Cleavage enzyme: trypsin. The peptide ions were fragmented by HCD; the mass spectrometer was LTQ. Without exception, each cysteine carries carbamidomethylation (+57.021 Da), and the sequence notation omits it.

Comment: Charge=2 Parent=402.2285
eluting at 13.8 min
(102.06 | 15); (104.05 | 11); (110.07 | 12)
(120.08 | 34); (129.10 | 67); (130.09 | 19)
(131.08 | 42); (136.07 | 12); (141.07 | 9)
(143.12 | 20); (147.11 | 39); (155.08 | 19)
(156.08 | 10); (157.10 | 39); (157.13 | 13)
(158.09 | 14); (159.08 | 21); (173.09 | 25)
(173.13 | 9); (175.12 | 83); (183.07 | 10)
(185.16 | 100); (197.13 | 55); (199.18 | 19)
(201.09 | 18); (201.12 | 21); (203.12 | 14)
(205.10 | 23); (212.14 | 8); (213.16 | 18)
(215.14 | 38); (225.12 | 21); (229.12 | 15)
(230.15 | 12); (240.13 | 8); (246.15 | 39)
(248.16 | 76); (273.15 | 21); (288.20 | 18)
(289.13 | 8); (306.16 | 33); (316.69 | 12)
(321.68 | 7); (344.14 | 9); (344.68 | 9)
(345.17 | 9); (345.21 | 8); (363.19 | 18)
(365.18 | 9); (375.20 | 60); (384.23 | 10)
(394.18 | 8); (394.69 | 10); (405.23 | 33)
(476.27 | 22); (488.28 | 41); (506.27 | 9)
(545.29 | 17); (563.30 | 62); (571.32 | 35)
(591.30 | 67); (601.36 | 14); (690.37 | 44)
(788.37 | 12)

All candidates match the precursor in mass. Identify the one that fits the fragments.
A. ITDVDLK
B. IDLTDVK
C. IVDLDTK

Answer: C (IVDLDTK). In terms of matched b and y ions, the counts are 3 for A, 3 for B and 7 for C.

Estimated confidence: 99%
Peak annotations:
185.16,a2
248.16,y2
591.30,y5
129.10,y1-H2O
690.37,y6
147.11,y1
476.27,y4
130.09,y1-NH3
363.19,y3
213.16,b2
230.15,y2-H2O
344.14,internal-DLD
345.17,y3-H2O